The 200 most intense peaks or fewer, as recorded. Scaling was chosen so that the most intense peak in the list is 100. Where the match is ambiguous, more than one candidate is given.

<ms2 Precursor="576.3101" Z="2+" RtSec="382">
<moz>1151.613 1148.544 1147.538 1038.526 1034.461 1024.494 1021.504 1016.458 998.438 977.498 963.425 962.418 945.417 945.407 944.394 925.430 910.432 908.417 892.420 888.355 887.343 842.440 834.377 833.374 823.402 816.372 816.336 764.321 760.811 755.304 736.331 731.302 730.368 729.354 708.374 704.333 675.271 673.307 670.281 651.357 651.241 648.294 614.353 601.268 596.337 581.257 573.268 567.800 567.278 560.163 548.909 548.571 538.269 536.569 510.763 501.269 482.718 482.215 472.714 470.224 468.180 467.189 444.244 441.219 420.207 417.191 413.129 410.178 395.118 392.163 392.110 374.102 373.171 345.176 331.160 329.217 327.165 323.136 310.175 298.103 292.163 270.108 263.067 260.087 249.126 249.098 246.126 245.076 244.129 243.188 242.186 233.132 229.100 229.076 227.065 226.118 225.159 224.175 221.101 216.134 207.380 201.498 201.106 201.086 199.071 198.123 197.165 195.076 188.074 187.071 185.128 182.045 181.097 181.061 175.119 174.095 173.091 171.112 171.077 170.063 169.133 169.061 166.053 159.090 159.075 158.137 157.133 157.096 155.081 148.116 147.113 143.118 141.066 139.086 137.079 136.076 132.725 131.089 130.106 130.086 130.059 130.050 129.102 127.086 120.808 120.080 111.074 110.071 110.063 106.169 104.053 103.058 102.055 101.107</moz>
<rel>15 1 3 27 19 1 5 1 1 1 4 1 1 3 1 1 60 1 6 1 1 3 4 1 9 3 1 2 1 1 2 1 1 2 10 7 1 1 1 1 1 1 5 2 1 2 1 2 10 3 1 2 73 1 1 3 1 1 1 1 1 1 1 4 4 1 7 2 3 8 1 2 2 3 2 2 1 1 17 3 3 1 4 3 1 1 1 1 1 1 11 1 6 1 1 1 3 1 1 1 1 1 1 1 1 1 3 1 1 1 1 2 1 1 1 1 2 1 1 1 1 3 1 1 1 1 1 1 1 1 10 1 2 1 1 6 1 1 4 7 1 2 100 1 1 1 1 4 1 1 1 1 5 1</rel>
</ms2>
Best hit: LKSDGIPMYK - 99%
Monoisotopic mass: 1150.6056 Da | Precursor error: +0.0 ppm | Intensity explained: 71% | Bonds covered: 9 of 9 | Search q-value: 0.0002
Fragment annotation: Imm-K (101.107), Imm-M (104.053), y1-H2O (129.102), y1-NH3 (130.086), y1-NH3 isotope (131.089), Imm-Y (136.076), Imm-Y isotope (137.079), internal-GI-CO (143.118), y1 (147.113), y1 isotope (148.116), internal-GI (171.112), internal-KS-H2O (198.123), internal-PM-CO (201.106), internal-KS (216.134), b2-H2O (224.175), b2-NH3 (225.159), internal-PM (229.100), b2 (242.186), b2 isotope (243.188), internal-SDG (260.087), y2-H2O (292.163), y2 (310.175), b3 (329.217), internal-KSD (331.160), internal-SDGI (373.171), internal-PMY (392.163), y3 (441.219), b4 (444.244), b5 (501.269), y9-H2O(2+) (510.763), y4 (538.269), p-NH3(2+) (567.800), b6-H2O (596.337), b6 (614.353), y5 (651.357), y6 (708.374), y7 (823.402), b8 (842.440), y8-H2O (892.420), y8 (910.432), y9-NH3 (1021.504), y9 (1038.526), p (1151.613)

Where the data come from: The proteins were cleaved with trypsin. Instrument = Orbitrap Fusion Lumos.